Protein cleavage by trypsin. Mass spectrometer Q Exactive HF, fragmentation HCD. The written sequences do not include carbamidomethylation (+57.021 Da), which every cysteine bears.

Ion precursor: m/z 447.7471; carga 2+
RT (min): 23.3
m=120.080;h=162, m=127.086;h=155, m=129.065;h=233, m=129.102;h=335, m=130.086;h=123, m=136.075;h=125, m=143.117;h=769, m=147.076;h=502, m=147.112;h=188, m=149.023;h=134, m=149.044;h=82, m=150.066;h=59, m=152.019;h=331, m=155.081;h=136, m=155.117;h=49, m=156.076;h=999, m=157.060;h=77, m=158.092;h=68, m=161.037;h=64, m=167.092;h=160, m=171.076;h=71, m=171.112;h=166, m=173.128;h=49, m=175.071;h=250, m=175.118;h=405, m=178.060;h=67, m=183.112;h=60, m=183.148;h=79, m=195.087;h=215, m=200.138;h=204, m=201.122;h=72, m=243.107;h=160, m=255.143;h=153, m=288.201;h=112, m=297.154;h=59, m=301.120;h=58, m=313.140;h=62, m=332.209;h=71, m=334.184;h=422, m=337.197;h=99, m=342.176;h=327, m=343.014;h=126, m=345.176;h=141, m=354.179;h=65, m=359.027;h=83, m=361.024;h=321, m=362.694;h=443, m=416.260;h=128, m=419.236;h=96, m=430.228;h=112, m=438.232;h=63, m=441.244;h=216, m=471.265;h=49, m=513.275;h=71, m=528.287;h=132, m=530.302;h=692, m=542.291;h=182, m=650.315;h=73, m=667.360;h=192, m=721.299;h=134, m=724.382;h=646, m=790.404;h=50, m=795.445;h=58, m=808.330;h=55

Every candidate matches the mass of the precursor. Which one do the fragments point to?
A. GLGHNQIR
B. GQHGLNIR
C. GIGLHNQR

Choice A (GLGHNQIR). Count the b and y ions that match: 10 for A, 3 for B and 7 for C.

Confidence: very high
Labelled peaks: 143.117 a(2), 158.092 y(1)-NH3, 171.112 b(2), 175.118 y(1), 200.138 a(3), 288.201 y(2), 334.184 y(5)^2, 354.179 y(6)-NH3^2, 362.694 y(6)^2, 416.260 y(3), 419.236 y(7)^2, 513.275 y(4)-NH3, 530.302 y(4), 667.360 y(5), 724.382 y(6)